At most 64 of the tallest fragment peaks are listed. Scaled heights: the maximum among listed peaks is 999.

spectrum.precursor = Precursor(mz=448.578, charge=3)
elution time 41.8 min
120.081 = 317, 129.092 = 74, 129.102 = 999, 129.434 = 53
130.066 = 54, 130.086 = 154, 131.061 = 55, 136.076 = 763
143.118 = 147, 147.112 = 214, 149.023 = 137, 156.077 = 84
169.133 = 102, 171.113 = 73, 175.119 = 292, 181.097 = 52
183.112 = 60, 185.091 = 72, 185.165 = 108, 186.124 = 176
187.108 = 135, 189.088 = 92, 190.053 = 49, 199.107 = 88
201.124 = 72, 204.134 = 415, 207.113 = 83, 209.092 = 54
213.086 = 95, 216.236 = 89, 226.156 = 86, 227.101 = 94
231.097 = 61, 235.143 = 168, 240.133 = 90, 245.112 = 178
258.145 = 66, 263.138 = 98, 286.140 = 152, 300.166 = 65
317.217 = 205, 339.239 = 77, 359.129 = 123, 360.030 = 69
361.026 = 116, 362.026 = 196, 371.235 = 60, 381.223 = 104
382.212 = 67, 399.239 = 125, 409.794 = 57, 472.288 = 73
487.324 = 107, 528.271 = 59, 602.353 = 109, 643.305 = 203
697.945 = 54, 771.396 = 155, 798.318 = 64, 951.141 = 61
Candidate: GGGKVEDVDGLIGK
Certainty: confident
Chemical formula: C57H98N16O21
Observed mass: 1342.712 Da
Residues whose order the peaks leave open: G1-K4, G10-L11
What each peak is:
y1-18 129.102
y1-17 130.086
y1 147.112
y2-18 186.124
y2-17 187.108
y2 204.134
internal DGL 286.140
b4 300.166
y3 317.217
b5-18 381.223
b5-17 382.212
b5 399.239
y5 487.324
b6 528.271
y6 602.353
b7 643.305

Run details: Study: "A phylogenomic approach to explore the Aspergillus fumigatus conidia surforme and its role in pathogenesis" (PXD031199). Sample conditions: material: conidial surface peptides (trypsin shaving); medium: potato dextrose agar. Cleaved with trypsin. The mass spectrometer used for acquisition was Q Exactive HF.